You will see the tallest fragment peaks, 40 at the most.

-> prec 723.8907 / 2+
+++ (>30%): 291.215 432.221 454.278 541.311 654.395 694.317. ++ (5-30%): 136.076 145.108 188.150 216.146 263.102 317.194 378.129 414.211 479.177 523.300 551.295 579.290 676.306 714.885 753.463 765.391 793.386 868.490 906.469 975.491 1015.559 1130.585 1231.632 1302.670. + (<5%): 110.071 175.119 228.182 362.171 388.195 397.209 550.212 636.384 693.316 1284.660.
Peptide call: (itraq4)-ATDFDVLSYK(itraq4)
Confidence: almost certain, 99%
Modified residues: an iTRAQ 4-plex tag on the N-terminus and an iTRAQ 4-plex tag on K10 | Molecular formula: C61[13C]6H103N13[15N]2O20 | Calculated mass: 1445.7646 Da | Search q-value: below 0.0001 | Protein match: Phosphatidylinositol-3-phosphatase SAC1 (Sacm1l, Q9EP69) | Residues: 92-101 | Taxon: Mus musculus | Neutral mass: 1445.767 Da | Order not shown by the fragments: none
Assigned peaks: 291.215 (y1 +K(itraq4)); 454.278 (y2 +Y); 541.311 (y3 +S); 654.395 (y4 +L); 753.463 (y5 +V); 868.490 (y6 +D); 1015.559 (y7 +F); 1130.585 (y8 +D); 1231.632 (y9 +T); 216.146 (b1 +(itraq4)-A); 317.194 (b2 +T); 432.221 (b3 +D); 579.290 (b4 +F); 694.317 (b5 +D); 793.386 (b6 +V); 906.469 (b7 +L); 523.300 (y3-H2O); 636.384 (y4-H2O); 414.211 (b3-H2O); 676.306 (b5-H2O); 975.491 (b8-H2O); 188.150 (a1); 551.295 (a4); 765.391 (a6); 714.885 (p-H2O(2+)); 263.102 (DF internal); 362.171 (FDV internal); 378.129 (DFD internal); 479.177 (TDFD internal); 136.076 (immonium Y); 145.108 (cleaved tag)

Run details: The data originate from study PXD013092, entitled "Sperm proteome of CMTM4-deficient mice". The biological source of the sample is Mus musculus. Experimental condition: material: sperm; itraq mix: Cmtm4 knockout and wild type. Protease for the digest: trypsin. The data come from Q Exactive.